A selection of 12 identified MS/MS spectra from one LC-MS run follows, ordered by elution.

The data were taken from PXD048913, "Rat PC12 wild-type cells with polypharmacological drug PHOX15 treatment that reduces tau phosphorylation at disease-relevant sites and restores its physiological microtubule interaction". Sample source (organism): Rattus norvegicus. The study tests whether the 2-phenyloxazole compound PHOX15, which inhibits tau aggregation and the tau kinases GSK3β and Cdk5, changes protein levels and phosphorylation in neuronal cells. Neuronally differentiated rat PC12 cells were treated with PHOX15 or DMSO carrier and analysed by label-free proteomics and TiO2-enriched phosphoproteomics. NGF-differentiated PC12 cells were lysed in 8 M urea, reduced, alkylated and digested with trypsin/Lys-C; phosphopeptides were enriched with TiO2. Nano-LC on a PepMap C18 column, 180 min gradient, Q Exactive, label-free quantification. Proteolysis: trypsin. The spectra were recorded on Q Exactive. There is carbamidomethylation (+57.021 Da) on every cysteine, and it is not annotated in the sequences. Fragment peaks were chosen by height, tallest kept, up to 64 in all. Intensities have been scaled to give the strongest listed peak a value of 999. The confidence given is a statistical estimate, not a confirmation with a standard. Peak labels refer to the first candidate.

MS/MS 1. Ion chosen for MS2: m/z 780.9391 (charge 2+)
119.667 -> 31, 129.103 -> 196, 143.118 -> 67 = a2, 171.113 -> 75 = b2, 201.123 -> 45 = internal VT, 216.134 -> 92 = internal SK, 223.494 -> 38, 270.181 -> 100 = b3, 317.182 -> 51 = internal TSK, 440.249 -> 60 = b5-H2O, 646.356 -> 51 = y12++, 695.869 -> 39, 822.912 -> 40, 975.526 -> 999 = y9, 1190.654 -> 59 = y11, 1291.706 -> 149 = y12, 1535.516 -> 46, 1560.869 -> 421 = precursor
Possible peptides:
* GLVTSKPTLATMSVR, probability 0.90
Bonds covered: 4 of 14
Neutral mass: 1559.864 Da

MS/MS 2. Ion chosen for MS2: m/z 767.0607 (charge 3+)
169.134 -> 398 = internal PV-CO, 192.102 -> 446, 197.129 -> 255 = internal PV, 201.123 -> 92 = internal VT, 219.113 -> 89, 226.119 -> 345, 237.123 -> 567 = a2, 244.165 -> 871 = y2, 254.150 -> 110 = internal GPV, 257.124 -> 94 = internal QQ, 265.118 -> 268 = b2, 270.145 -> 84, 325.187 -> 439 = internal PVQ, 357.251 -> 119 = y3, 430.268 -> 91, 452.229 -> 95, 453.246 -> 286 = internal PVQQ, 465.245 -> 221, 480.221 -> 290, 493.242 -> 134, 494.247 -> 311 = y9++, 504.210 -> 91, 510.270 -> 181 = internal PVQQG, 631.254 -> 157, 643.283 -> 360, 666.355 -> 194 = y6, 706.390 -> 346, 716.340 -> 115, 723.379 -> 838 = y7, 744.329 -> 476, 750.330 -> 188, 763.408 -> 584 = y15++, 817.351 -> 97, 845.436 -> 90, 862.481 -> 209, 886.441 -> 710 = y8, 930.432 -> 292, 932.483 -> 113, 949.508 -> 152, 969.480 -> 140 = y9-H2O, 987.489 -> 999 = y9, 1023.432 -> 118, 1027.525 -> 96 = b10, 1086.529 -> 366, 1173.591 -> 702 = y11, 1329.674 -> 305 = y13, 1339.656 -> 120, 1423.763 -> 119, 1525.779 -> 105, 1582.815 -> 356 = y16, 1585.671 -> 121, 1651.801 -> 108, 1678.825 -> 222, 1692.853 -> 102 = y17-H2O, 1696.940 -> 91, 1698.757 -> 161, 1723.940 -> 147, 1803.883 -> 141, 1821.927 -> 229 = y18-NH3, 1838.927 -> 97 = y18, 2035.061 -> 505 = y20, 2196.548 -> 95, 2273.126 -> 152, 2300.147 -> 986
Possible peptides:
* YTPVQQGPVGVSVTYGGDHIPK, probability 0.99
Bonds covered: 13 of 21
Neutral mass: 2298.160 Da

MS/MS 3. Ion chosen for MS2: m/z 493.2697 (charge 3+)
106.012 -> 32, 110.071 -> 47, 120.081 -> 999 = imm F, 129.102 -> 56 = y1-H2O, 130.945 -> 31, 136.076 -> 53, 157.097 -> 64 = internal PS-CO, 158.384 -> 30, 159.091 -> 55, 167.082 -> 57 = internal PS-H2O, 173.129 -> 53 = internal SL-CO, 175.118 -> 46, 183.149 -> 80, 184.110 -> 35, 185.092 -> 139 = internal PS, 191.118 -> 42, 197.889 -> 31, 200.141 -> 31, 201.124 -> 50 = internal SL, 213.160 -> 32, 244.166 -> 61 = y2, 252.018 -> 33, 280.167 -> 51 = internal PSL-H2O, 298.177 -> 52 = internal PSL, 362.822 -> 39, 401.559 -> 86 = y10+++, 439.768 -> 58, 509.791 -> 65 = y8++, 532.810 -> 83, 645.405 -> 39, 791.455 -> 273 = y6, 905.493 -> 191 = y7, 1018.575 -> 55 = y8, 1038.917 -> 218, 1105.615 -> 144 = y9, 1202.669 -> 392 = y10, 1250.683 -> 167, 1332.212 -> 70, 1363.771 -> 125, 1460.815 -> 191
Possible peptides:
* AGFPSLNPFRFPK, probability 0.99
Bonds covered: 6 of 12
Neutral mass: 1476.787 Da

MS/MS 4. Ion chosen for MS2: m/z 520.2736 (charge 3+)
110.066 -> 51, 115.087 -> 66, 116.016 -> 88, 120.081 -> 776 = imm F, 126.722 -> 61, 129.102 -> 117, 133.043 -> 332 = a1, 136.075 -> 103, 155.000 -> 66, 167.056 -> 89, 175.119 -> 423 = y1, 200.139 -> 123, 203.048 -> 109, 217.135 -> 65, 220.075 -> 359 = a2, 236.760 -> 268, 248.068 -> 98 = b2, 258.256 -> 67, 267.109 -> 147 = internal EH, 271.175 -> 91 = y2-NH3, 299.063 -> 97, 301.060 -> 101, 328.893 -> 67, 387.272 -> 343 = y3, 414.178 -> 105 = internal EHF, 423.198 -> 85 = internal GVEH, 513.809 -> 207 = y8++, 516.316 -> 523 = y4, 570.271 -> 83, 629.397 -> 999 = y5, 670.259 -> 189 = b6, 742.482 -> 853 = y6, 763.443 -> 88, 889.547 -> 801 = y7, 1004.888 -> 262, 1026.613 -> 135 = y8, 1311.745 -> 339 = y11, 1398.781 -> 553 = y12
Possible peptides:
* CSGVEHFILEVIR, probability 0.99
Bonds covered: 9 of 12
Neutral mass: 1557.799 Da

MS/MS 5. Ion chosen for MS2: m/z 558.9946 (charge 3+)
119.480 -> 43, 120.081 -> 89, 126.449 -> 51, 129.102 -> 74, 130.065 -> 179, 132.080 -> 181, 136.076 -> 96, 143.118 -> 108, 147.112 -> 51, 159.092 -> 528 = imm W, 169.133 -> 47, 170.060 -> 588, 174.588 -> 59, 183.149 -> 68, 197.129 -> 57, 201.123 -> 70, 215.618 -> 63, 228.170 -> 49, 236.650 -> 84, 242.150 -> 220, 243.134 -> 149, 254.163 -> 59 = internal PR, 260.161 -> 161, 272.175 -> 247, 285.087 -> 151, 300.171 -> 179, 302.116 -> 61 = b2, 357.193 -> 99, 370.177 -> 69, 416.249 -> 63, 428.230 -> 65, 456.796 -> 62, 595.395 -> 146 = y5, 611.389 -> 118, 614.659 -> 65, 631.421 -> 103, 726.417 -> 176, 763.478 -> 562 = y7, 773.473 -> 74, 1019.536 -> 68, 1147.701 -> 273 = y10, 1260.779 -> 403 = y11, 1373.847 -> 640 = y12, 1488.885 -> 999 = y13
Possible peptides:
* WDILLRDPAPRPLL, probability 0.90
Bonds covered: 6 of 13
Neutral mass: 1673.962 Da

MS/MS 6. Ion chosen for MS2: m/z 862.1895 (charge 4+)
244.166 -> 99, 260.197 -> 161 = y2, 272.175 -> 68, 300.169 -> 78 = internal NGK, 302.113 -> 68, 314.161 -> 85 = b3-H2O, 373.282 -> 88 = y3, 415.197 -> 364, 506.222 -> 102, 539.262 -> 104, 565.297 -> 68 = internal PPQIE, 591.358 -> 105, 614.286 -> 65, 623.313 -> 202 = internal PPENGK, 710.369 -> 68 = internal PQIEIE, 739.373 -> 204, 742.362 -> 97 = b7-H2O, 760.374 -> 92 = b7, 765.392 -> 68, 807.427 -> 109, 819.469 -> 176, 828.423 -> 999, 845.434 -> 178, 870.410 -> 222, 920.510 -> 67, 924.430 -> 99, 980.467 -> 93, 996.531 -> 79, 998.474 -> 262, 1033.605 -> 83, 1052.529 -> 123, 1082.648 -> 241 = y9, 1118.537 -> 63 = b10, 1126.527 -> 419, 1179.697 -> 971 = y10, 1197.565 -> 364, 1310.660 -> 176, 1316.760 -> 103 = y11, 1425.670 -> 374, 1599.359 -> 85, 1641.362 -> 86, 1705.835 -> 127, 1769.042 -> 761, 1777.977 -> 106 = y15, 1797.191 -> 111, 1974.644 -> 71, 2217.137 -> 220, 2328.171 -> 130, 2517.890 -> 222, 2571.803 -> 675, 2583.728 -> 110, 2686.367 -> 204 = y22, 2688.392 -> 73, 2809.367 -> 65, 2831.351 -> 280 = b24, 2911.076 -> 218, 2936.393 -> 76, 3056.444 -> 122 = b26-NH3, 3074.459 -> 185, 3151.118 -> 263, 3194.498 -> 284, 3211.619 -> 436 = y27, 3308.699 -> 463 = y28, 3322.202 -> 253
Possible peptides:
* HPPENGKPNFLNCYVSQFHPPQIEIELLK, probability 0.90
Bonds covered: 11 of 28
Neutral mass: 3444.729 Da

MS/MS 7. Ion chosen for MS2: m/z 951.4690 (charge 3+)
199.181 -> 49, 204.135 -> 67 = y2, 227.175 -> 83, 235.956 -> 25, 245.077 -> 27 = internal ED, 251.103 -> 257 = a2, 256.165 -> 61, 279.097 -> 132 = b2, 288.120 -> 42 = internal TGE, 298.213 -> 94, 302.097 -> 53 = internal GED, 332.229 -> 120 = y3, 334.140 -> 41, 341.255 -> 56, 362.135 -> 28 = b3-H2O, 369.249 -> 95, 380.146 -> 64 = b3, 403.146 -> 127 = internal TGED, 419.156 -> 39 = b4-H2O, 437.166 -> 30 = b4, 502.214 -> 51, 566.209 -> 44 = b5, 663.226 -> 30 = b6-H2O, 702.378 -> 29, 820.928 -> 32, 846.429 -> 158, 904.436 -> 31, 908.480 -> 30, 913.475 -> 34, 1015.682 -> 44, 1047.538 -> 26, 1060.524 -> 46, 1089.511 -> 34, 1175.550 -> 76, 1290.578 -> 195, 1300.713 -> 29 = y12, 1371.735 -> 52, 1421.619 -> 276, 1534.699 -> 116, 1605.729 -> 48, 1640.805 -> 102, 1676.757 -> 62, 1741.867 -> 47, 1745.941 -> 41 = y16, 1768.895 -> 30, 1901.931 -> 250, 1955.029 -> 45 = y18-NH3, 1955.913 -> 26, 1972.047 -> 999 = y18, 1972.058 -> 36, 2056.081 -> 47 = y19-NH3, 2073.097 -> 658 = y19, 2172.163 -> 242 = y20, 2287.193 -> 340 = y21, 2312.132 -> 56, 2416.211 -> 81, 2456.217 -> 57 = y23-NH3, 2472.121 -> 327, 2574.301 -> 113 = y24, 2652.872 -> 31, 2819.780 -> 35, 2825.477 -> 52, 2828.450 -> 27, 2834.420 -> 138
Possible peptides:
* DYTGEDVTPENFLAVLRGDEEAVKGK, probability 0.90
Bonds covered: 11 of 25
Neutral mass: 2851.385 Da

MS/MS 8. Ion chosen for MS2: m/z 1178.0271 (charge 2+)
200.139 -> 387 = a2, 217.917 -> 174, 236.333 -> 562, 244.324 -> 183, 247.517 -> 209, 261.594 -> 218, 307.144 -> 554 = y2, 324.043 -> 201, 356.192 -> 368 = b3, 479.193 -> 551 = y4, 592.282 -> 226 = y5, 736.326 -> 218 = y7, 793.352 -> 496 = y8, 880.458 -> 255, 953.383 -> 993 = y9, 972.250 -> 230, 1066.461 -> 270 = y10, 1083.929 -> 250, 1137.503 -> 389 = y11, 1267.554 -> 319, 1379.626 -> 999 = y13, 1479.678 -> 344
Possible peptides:
* NLQTCMEVLEALCGGSLGDCK, probability 0.99
Bonds covered: 10 of 20
Neutral mass: 2354.040 Da

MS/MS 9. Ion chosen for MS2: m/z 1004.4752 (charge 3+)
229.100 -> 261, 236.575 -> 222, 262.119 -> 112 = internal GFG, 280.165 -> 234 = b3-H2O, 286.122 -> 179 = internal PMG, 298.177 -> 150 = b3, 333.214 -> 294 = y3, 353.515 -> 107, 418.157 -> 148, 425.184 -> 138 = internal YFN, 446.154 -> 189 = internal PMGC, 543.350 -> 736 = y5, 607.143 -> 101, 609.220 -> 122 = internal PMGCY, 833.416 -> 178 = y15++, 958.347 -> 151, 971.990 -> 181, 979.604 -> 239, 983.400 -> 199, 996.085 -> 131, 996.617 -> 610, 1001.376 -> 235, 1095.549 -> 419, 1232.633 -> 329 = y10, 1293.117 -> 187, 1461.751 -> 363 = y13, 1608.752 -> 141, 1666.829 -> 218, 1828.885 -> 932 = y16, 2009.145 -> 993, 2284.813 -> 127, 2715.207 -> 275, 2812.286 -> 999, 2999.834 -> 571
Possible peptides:
* SLPMGCYFNIYGFGATHEEFFPISVK, probability 0.90
Bonds covered: 7 of 25
Neutral mass: 3010.404 Da

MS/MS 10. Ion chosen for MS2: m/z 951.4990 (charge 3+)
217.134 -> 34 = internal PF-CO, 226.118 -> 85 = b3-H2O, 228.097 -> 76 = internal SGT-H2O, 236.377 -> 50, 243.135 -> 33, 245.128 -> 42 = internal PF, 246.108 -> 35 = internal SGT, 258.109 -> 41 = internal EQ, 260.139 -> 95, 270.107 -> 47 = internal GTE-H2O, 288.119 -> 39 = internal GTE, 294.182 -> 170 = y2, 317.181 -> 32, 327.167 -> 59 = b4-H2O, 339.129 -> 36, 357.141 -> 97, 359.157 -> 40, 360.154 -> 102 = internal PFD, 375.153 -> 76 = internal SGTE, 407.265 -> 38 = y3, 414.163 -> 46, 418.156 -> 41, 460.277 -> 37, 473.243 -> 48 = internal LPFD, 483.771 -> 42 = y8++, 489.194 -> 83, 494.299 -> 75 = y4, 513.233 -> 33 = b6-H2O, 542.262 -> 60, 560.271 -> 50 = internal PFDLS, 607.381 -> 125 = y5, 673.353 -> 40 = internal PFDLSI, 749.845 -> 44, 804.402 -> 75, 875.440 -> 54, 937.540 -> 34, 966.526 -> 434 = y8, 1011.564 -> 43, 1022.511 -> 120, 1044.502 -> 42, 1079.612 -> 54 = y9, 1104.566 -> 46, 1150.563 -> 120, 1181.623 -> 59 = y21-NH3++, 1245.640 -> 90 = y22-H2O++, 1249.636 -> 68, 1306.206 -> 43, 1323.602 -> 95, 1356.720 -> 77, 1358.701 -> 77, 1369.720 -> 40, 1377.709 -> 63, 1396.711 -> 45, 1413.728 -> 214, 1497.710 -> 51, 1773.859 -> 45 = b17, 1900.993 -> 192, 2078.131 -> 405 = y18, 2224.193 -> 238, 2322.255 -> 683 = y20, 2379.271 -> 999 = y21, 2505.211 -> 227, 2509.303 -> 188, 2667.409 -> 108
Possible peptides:
* VSGTEGPFGTSNIREQLLPFDLSIFK, probability 0.90
Bonds covered: 9 of 25
Neutral mass: 2851.475 Da

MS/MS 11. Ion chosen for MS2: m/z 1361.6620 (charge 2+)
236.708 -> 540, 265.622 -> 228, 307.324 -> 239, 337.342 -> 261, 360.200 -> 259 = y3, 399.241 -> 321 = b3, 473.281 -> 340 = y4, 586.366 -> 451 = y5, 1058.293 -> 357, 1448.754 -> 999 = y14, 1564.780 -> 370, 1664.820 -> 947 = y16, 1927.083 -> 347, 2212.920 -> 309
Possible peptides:
* VLWLGDCDVTDSGCSSLATVLLANR, probability 0.90
Bonds covered: 6 of 24
Neutral mass: 2721.309 Da

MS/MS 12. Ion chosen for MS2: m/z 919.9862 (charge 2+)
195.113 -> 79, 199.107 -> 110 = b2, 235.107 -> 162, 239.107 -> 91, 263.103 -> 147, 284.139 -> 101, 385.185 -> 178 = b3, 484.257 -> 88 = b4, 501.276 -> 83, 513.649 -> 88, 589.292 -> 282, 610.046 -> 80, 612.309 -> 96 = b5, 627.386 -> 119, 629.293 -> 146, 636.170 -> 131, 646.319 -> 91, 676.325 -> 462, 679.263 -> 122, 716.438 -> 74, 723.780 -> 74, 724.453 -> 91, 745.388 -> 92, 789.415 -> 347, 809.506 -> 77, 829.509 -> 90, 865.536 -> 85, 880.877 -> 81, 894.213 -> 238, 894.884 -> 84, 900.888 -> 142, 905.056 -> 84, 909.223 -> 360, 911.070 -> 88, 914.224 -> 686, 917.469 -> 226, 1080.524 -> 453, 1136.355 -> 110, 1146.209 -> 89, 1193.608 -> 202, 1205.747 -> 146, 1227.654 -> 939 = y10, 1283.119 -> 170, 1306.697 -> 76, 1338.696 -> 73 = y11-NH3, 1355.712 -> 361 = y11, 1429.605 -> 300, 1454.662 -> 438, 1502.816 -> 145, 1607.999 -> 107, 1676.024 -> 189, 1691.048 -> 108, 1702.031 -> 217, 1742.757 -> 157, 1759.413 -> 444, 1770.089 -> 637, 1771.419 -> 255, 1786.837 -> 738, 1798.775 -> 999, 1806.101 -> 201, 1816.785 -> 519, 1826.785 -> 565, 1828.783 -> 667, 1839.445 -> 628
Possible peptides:
* TPWVQPLLMDLSPWR, probability 0.90
Bonds covered: 4 of 14
Neutral mass: 1837.958 Da
Further peaks fit a co-eluting peptide: ANFAELVLVDPSPVLIYQISPSETR, 3+, precursor 920.16. Ions: y5 = 589.292, b6 = 646.319, y6 = 676.325, b7 = 745.388, y8 = 917.469, y9 = 1080.524, y10 = 1193.608, y11 = 1306.697, y13 = 1502.816